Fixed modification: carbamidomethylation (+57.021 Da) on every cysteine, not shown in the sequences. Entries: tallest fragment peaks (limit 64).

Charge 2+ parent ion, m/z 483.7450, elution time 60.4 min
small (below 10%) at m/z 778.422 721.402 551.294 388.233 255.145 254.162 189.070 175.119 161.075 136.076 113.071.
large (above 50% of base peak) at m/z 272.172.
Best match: GMGGLYGVGR
Chance of being right: 0.99
Competing matches: nothing close
Chemical formula: C41H67N13O12S | Error: +0.2 ppm | Share of listed intensity explained: 20% | Backbone bonds with an ion: 5 of 9 | Residues whose order the peaks leave open: G1-M2, G4-L5, G7-G9
Fragment annotation:
175.119,y1
388.233,y4
551.294,y5
721.402,y7
778.422,y8
189.070,b2
161.075,a2
136.076,immonium Y

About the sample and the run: The sample is from Bombyx mori. Digestion of the proteins employed trypsin. Tandem mass spectra were obtained on Orbitrap Exploris 480 by means of HCD fragmentation.